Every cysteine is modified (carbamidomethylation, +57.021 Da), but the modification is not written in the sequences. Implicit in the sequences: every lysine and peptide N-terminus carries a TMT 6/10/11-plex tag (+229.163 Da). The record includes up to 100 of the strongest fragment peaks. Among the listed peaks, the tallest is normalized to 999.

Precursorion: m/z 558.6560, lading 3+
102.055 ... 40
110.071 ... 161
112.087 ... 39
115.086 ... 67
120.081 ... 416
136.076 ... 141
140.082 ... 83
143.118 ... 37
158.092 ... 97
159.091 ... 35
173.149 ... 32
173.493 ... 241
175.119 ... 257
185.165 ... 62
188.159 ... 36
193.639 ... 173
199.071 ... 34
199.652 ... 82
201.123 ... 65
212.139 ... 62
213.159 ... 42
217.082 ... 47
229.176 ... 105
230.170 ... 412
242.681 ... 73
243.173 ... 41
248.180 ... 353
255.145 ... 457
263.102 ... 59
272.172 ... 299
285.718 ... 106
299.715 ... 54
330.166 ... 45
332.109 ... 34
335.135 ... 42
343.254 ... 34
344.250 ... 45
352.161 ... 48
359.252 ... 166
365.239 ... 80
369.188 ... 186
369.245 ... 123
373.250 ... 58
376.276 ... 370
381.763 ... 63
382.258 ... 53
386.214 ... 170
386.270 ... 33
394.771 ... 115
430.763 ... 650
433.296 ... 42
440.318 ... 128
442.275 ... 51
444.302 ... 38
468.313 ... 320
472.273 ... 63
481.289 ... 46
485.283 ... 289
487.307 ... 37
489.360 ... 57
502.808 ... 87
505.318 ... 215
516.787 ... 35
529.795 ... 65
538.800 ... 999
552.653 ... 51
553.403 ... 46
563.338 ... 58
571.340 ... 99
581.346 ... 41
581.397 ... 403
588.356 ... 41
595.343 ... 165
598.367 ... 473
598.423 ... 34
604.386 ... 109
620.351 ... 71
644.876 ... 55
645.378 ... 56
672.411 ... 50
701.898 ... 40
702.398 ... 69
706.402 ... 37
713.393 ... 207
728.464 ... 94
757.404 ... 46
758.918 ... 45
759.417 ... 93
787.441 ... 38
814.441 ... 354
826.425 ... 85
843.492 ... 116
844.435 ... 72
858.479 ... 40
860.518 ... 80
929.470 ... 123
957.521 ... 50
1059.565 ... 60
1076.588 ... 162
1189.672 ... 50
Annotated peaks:
| m/z | ion |
|---|---|
| 175.119 | y1 +R |
| 272.172 | y2 +P |
| 386.214 | y3 +N |
| 485.283 | y4 +V |
| 598.367 | y5 +L |
| 713.393 | y6 +D |
| 814.441 | y7 +T |
| 929.470 | y8 +D |
| 386.270 | b1 +R |
| 193.639 | b1++ |
| 243.173 | b2++ +V |
| 598.423 | b3 +L |
| 299.715 | b3++ |
| 373.250 | b4++ +F |
| 860.518 | b5 +D |
| 430.763 | b5++ |
| 481.289 | b6++ +T |
| 1076.588 | b7 +D |
| 538.800 | b7++ |
| 1189.672 | b8 +L |
| 595.343 | b8++ |
| 644.876 | b9++ +V |
| 701.898 | b10++ +N |
| 158.092 | y1-NH3 |
| 255.145 | y2-NH3 |
| 369.188 | y3-NH3 |
| 581.346 | y5-NH3 |
| 468.313 | b2-NH3 |
| 581.397 | b3-NH3 |
| 728.464 | b4-NH3 |
| 843.492 | b5-NH3 |
| 1059.565 | b7-NH3 |
| 529.795 | b7-H2O++ |
| 552.653 | parent-H2O+++ |
| 185.165 | internal VL-CO |
| 199.071 | internal DT-H2O |
| 213.159 | internal VL |
| 217.082 | internal DT |
| 263.102 | internal FD |
| 330.166 | internal TDL |
| 332.109 | internal DTD |
| 112.087 | imm(R-NH3) |
| 120.081 | imm(F) |
| 230.170 | tag ion |
| 645.378 | b9++ M+1 |
| 702.398 | b10++ M+1 |
Possible peptides:
#1 RVLFDTDLVNPR [0.99]
Modifications: only the fixed ones
Molecular formula: C72[13C]4H125N20[15N]O21
Calculated mass: 1672.9463 Da
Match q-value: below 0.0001
Measured neutral mass: 1672.946 Da
Residues whose order the peaks leave open: none

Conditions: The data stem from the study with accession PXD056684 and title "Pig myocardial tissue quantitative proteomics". Species of origin: Sus scrofa domesticus. The sample: strain: Large White; material: myocardial tissue. The protease here was trypsin. The peptide ions were fragmented by HCD; the mass spectrometer was Orbitrap Fusion.